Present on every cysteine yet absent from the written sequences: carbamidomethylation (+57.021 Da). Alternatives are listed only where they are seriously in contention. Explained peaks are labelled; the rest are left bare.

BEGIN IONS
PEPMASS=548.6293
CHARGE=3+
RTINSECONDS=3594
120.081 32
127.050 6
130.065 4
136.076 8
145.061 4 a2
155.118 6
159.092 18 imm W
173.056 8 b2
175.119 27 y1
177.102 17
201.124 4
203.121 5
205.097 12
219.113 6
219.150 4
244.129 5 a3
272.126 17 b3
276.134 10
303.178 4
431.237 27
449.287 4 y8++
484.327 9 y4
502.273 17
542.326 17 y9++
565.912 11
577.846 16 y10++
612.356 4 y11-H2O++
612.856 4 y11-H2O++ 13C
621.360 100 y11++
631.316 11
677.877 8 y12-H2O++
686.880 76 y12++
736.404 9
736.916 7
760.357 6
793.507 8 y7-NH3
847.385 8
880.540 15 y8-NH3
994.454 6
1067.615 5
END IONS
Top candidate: GDVMSAWSGLRPLVR
Estimated confidence: almost certain
Lower-ranked matches: n/a
Mods: none
Chemical formula: C72H118N22O20S
Calculated monoisotopic mass: 1642.8613 Da
Error: +2.9 ppm
Bonds covered: 8 of 14
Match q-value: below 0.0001
Precursor neutral mass: 1642.866 Da
Order not shown by the fragments: G1-D2, S8-R11, P12-V14
Likely co-fragmented peptide: GFAFVEFSEEAGAQR, charge 3, m/z 548.93; its peaks: 205.097 is b2, 276.134 is b3, 303.178 is y2, 431.237 is y4, 502.273 is y5, 631.316 is y6, 760.357 is y7

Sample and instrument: Protease for the digest: trypsin. Fragmentation method: HCD.